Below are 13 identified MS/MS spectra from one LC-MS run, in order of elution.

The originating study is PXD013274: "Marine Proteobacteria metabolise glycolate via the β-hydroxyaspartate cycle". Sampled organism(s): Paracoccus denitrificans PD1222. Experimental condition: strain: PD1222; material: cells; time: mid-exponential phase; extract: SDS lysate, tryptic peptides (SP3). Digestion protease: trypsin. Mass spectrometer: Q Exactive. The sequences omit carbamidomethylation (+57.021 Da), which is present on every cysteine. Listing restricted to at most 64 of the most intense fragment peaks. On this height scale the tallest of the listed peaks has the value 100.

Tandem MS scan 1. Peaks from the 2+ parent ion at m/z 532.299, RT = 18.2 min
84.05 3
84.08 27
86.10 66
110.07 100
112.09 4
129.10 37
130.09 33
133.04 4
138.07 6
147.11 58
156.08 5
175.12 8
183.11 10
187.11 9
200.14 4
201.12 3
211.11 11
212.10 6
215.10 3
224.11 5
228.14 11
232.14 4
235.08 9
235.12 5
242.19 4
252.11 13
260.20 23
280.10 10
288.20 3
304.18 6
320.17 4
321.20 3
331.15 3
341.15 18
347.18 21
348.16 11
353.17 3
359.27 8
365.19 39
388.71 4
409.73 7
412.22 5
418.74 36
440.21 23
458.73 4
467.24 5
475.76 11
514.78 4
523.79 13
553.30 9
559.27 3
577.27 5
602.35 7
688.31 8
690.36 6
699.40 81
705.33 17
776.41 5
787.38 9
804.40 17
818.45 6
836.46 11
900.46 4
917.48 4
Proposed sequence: LNHPNEVLK, probability 0.99
Monoisotopic mass: 1062.5822 Da
Order not shown by the fragments: N5-E6
Annotation: 84.05 [immonium E-H2O] | 84.08 [immonium K-NH3] | 86.10 [immonium L/I] | 110.07 [immonium H] | 129.10 [y1-H2O] | 130.09 [y1-NH3] | 147.11 [y1] | 200.14 [a2] | 211.11 [b2-NH3] | 212.10 [int PN] | 224.11 [int NH-CO] | 228.14 [b2] | 235.12 [int HP] | 242.19 [y2-H2O] | 252.11 [int NH] | 260.20 [y2] | 341.15 [int PNE] | 347.18 [b3-H2O] | 348.16 [b3-NH3] | 353.17 [b6++] | 359.27 [y3] | 365.19 [b3] | 409.73 [y7-H2O++] | 418.74 [y7++] | 440.21 [int PNEV] | 467.24 [y8-NH3++] | 475.76 [y8++] | 523.79 [precursor-NH3++] | 553.30 [int PNEVL] | 559.27 [b5-NH3] | 602.35 [y5] | 688.31 [b6-NH3] | 699.40 [y6] | 705.33 [b6] | 776.41 [a7] | 787.38 [b7-NH3] | 804.40 [b7] | 818.45 [y7-H2O] | 836.46 [y7] | 900.46 [b8-NH3] | 917.48 [b8]

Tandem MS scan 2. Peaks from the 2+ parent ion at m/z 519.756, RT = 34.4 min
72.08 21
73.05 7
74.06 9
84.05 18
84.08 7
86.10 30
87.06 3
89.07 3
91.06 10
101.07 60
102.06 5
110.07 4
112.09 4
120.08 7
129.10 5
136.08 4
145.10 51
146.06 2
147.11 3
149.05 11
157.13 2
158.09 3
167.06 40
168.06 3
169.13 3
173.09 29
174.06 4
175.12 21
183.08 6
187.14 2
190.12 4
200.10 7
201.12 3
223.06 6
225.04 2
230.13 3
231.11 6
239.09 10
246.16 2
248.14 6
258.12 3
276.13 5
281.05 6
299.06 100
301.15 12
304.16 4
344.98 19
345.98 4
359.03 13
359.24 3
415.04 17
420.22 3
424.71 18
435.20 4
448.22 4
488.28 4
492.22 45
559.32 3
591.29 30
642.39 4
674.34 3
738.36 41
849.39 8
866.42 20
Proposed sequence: TAQFVGMER, probability 0.99
Monoisotopic mass: 1037.4964 Da
Order not shown by the fragments: T1-A2
Annotation: 72.08 [immonium V] | 74.06 [a1] | 84.05 [immonium E-H2O] | 101.07 [immonium Q] | 102.06 [immonium E] | 112.09 [immonium R-NH3] | 120.08 [immonium F] | 145.10 [a2] | 158.09 [y1-NH3] | 173.09 [b2] | 175.12 [y1] | 200.10 [int AQ] | 248.14 [int QF-CO] | 276.13 [int QF] | 301.15 [b3] | 304.16 [y2] | 420.22 [a4] | 424.71 [y7-H2O++] | 435.20 [y3] | 448.22 [b4] | 492.22 [y4] | 591.29 [y5] | 738.36 [y6] | 849.39 [y7-NH3] | 866.42 [y7]

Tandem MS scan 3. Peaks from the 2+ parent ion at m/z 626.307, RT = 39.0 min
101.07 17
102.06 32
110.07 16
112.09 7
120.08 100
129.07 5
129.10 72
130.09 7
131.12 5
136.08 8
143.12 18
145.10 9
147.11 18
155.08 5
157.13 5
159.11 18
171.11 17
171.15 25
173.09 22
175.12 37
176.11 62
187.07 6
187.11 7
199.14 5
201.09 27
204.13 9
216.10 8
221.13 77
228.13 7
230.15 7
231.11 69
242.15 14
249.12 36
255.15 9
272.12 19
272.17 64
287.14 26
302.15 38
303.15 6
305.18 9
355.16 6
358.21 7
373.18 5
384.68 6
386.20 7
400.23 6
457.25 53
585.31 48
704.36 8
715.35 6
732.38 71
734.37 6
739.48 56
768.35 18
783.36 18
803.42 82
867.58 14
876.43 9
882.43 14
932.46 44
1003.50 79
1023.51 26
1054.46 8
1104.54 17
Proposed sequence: FTAEAFQGQPR, probability 0.99
Monoisotopic mass: 1250.6044 Da
Order not shown by the fragments: none
Annotation: 101.07 [immonium Q] | 102.06 [immonium E] | 112.09 [immonium R-NH3] | 120.08 [immonium F] | 145.10 [int TA-CO] | 155.08 [int TA-H2O] | 173.09 [int TA] | 175.12 [y1] | 201.09 [int AE] | 221.13 [a2] | 231.11 [b2-H2O] | 249.12 [b2] | 255.15 [y2-NH3] | 272.12 [int AEA] | 272.17 [y2] | 302.15 [b3-H2O] | 373.18 [int TAEA] | 400.23 [y3] | 457.25 [y4] | 585.31 [y5] | 715.35 [y6-NH3] | 732.38 [y6] | 803.42 [y7] | 932.46 [y8] | 1003.50 [y9] | 1104.54 [y10]

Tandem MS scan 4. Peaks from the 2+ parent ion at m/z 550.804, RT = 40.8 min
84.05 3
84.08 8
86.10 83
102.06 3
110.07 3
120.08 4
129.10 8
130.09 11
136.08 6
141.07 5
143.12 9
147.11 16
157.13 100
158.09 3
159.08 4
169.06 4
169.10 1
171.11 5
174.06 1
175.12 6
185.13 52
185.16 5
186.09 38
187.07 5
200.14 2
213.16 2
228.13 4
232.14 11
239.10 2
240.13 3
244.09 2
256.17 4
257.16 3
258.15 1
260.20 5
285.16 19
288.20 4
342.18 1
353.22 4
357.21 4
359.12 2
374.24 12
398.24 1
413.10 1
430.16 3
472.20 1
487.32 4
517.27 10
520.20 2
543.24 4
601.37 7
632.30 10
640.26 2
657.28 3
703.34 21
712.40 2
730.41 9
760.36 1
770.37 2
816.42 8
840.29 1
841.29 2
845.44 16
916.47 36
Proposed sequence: ALADENINIK, probability 0.99
Monoisotopic mass: 1099.5873 Da
Order not shown by the fragments: A1-L2
Annotation: 84.05 [immonium E-H2O] | 84.08 [immonium K-NH3] | 86.10 [immonium L/I] | 102.06 [immonium E] | 129.10 [y1-H2O] | 130.09 [y1-NH3] | 147.11 [y1] | 157.13 [a2] | 159.08 [int AD-CO] | 185.13 [b2] | 187.07 [int AD] | 200.14 [int NI-CO] | 228.13 [int NI] | 244.09 [int EN] | 256.17 [b3] | 260.20 [y2] | 342.18 [int NIN] | 357.21 [y3-NH3] | 359.12 [int DEN] | 374.24 [y3] | 430.16 [int ADEN] | 472.20 [int DENI] | 487.32 [y4] | 601.37 [y5] | 712.40 [y6-H2O] | 730.41 [y6] | 845.44 [y7] | 916.47 [y8]

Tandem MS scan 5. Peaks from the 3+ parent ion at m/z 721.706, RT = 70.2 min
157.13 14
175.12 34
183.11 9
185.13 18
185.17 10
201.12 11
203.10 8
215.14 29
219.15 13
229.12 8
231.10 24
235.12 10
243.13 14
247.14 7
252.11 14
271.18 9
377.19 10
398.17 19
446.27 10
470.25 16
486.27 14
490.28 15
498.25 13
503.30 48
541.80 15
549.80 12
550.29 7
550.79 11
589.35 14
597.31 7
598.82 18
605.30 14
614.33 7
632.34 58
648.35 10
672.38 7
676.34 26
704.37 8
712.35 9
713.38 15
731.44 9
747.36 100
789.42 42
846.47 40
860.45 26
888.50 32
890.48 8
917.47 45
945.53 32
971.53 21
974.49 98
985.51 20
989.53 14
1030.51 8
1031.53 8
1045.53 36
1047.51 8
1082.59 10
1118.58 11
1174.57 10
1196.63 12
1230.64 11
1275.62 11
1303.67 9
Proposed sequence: ALDPHAAIVTEAGGLDEGGTLR, probability 0.99
Monoisotopic mass: 2162.0968 Da
Order not shown by the fragments: A1-L2, D3-A6, G19-L21
Annotation: 157.13 [a2] | 175.12 [y1] | 183.11 [int VT-H2O] | 185.13 [b2] | 201.12 [int VT] | 203.10 [int TE-CO] | 215.14 [int TL] | 229.12 [int LD] | 231.10 [int TE] | 235.12 [int PH] | 271.18 [y2-NH3] | 377.19 [int PHAA] | 446.27 [y4] | 486.27 [y5-NH3] | 490.28 [int PHAAI] | 503.30 [y5] | 550.79 [b11-H2O++] | 589.35 [int PHAAIV] | 605.30 [b6] | 614.33 [y6-H2O] | 632.34 [y6] | 676.34 [b7] | 747.36 [y7] | 789.42 [b8] | 860.45 [y8] | 888.50 [b9] | 917.47 [y9] | 971.53 [b10-H2O] | 974.49 [y10] | 1045.53 [y11] | 1118.58 [b11] | 1174.57 [y12] | 1275.62 [y13] | 1303.67 [b14]

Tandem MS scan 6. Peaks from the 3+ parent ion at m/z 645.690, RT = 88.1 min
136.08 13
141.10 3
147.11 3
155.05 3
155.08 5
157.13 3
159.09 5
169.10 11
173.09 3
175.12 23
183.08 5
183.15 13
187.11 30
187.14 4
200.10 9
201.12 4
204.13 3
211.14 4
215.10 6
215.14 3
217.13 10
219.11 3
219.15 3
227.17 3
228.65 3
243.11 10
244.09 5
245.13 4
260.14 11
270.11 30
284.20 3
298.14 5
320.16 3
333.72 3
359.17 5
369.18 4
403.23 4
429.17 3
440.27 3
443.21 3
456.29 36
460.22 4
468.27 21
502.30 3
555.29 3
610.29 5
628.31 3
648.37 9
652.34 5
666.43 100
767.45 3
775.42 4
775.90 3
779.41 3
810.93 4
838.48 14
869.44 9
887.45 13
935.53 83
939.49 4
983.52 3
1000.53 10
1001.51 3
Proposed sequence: MKPAPFNTLPGDPLPLAR, probability 0.90
Monoisotopic mass: 1934.0448 Da
Order not shown by the fragments: M1-K2, P3-T8, G11-D12, P13-L14, P15-A17
Annotation: 141.10 [int PA-CO] | 155.08 [int PG] | 169.10 [int PA] | 175.12 [y1] | 183.15 [int LP-CO] | 187.14 [int TL-CO] | 211.14 [int LP] | 215.14 [int TL] | 217.13 [int PF-CO] | 228.65 [y4++] | 245.13 [int PF] | 260.14 [b2] | 270.11 [int PGD] | 333.72 [y6++] | 359.17 [int PFN] | 456.29 [y4] | 460.22 [int PFNT] | 468.27 [y9++] | 628.31 [int PAPFNT] | 666.43 [y6] | 838.48 [y8] | 869.44 [b8-H2O] | 887.45 [b8] | 935.53 [y9] | 1000.53 [b9]

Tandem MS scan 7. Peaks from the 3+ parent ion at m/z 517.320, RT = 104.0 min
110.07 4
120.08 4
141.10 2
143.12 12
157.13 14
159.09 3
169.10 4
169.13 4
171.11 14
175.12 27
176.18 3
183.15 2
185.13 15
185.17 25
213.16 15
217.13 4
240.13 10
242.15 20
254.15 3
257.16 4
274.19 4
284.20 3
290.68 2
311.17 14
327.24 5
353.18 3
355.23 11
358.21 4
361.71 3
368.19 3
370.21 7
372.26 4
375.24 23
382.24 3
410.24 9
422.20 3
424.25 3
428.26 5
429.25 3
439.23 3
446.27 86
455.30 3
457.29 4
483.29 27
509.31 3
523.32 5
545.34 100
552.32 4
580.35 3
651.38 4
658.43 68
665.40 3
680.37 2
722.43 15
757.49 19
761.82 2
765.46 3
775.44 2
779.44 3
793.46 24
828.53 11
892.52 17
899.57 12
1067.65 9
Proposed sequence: LAGLQPAAAVLVATVR, probability 0.99
Monoisotopic mass: 1548.9352 Da
Order not shown by the fragments: L1-A2
Annotation: 141.10 [int PA-CO] | 143.12 [int GL-CO] | 157.13 [a2] | 169.10 [int PA] | 171.11 [int GL] | 175.12 [y1] | 185.13 [b2] | 185.17 [int VL-CO] | 213.16 [int VL] | 240.13 [int PAA] | 242.15 [b3] | 257.16 [y2-NH3] | 274.19 [y2] | 284.20 [int AVL] | 311.17 [int PAAA] | 327.24 [a4] | 355.23 [b4] | 358.21 [y3-NH3] | 368.19 [int QPAA] | 370.21 [int AGLQ] | 375.24 [y3] | 410.24 [int LQPA] | 428.26 [y4-H2O] | 429.25 [y4-NH3] | 446.27 [y4] | 483.29 [b5] | 523.32 [int PAAAVL] | 545.34 [y5] | 580.35 [b6] | 651.38 [b7] | 658.43 [y6] | 722.43 [b8] | 757.49 [y7] | 765.46 [a9] | 775.44 [b9-H2O] | 793.46 [b9] | 828.53 [y8] | 892.52 [b10] | 899.57 [y9] | 1067.65 [y11]

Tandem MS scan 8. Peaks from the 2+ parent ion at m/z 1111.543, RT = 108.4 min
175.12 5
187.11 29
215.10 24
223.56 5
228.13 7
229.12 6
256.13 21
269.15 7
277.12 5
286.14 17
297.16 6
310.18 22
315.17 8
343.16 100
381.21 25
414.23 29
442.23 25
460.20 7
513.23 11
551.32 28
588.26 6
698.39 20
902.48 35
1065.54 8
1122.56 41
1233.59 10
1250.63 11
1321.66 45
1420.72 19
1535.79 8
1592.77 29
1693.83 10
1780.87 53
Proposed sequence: DVAGVSTGDVAQGYGFFGLAYK, probability 0.99
Monoisotopic mass: 2221.0691 Da
Order not shown by the fragments: D1-V2, G8-D9, G15-F16, G18-L19, Y21-K22
Annotation: 187.11 [a2] | 215.10 [b2] | 228.13 [int VAG] | 286.14 [b3] | 310.18 [y2] | 315.17 [a4] | 343.16 [b4] | 381.21 [y3] | 414.23 [a5] | 442.23 [b5] | 551.32 [y5] | 698.39 [y6] | 902.48 [y8] | 1065.54 [y9] | 1122.56 [y10] | 1233.59 [y11-NH3] | 1250.63 [y11] | 1321.66 [y12] | 1420.72 [y13] | 1592.77 [y15] | 1693.83 [y16] | 1780.87 [y17]

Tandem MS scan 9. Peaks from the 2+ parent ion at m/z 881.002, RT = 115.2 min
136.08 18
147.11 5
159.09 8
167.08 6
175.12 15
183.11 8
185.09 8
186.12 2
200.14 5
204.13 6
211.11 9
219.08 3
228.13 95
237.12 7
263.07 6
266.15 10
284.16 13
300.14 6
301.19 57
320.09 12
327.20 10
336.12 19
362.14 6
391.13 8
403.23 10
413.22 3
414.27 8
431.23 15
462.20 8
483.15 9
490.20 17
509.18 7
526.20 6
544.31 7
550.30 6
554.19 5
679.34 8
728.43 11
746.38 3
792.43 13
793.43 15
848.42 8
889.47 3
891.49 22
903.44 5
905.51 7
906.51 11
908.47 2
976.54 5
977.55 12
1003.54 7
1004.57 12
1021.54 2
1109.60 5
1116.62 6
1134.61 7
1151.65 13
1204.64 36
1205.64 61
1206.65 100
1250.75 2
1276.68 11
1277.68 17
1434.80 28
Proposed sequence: LNVPSVFIYGGSILPGK, probability 0.99
Monoisotopic mass: 1759.9873 Da
Order not shown by the fragments: L1-N2, P4-V6, G10-I13
Annotation: 136.08 [immonium Y] | 147.11 [y1] | 186.12 [y2-H2O] | 200.14 [a2] | 204.13 [y2] | 211.11 [b2-NH3] | 228.13 [b2] | 284.16 [y3-NH3] | 301.19 [y3] | 327.20 [b3] | 414.27 [y4] | 431.23 [int PSVF] | 544.31 [int PSVFI] | 728.43 [y8] | 891.49 [y9] | 1004.57 [y10] | 1134.61 [y11-NH3] | 1151.65 [y11] | 1434.80 [y14]
Probably mixed in: YGDM[+15.9949]APMAIIEFVER (2+), giving 175.12 [y1] | 336.12 [b3] | 483.15 [b4] | 550.30 [y4] | 554.19 [b5] | 679.34 [y5] | 792.43 [y6] | 905.51 [y7] | 976.54 [y8] | 1204.64 [y10]

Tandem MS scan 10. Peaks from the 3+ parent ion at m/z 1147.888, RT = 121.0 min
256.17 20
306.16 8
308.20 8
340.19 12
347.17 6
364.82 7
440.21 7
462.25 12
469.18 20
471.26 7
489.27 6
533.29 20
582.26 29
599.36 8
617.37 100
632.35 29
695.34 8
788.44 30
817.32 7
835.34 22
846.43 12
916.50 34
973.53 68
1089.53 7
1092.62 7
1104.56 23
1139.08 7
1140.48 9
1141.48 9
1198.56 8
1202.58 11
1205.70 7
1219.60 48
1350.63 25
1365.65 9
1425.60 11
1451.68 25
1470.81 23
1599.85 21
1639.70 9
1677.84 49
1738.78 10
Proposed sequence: GVVFDTGGISIKPAAGMEEMTMDMGGAGVVAGVMR, probability 0.90
Monoisotopic mass: 3440.6271 Da
Order not shown by the fragments: G1-V3, F4-I9, S10-I11, K12-G16, M17-M20, G26-A27, G28-V29, G32-V33, M34-R35
Annotation: 256.17 [b3] | 306.16 [y2] | 462.25 [y4] | 533.29 [y5] | 632.35 [y6] | 788.44 [y8] | 846.43 [b9] | 916.50 [y10] | 973.53 [y11] | 1104.56 [y12] | 1198.56 [y24++] | 1202.58 [y13-NH3] | 1219.60 [y13] | 1350.63 [y14] | 1451.68 [y15] | 1470.81 [b16]

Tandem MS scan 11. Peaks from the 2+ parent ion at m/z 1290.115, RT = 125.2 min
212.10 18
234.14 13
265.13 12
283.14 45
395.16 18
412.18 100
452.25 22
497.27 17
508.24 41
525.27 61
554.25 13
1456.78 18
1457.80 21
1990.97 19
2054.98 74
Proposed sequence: NPAELPWGDIDVIM[+15.9949]ECTGIFASK, probability 0.90
Monoisotopic mass: 2578.2084 Da
Order not shown by the fragments: N1-P2, P6-I19, F20-A21, S22-K23
Annotation: 212.10 [b2] | 234.14 [y2] | 265.13 [b3-H2O] | 283.14 [b3] | 395.16 [b4-NH3] | 412.18 [b4] | 452.25 [y4] | 497.27 [a5] | 508.24 [b5-NH3] | 525.27 [b5] | 2054.98 [y18]

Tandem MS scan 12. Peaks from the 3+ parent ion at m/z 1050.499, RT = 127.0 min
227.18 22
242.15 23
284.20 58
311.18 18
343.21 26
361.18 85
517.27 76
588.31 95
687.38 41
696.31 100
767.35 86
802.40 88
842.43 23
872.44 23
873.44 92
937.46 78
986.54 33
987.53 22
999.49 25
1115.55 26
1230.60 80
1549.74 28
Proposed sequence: AVLLADMDSTMIQQECIDELADVAGVGER, probability 0.90
Monoisotopic mass: 3148.4727 Da
Order not shown by the fragments: A1-L3, L4-I17, D18-E19, G25-V26, G27-R29
Annotation: 227.18 [int LL] | 242.15 [int IQ] | 284.20 [b3] | 361.18 [y3] | 517.27 [y5] | 588.31 [y6] | 687.38 [y7] | 802.40 [y8] | 873.44 [y9] | 986.54 [y10] | 999.49 [b10-H2O] | 1230.60 [y12]

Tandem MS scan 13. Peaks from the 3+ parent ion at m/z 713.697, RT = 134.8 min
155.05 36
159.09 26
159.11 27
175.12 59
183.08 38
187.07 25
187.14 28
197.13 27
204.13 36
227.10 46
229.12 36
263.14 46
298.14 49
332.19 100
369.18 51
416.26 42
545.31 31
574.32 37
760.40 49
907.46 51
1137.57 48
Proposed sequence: ESVAFLAGAGVTEFWEIGAGK, probability 0.90
Monoisotopic mass: 2138.0684 Da
Order not shown by the fragments: E1-V11, T12-E13, E16-I17, G18-A19, G20-K21
Annotation: 159.09 [immonium W] | 204.13 [y2] | 298.14 [b3-H2O] | 332.19 [y4] | 369.18 [b4-H2O] | 574.32 [y6] | 760.40 [y7] | 907.46 [y8] | 1137.57 [y10]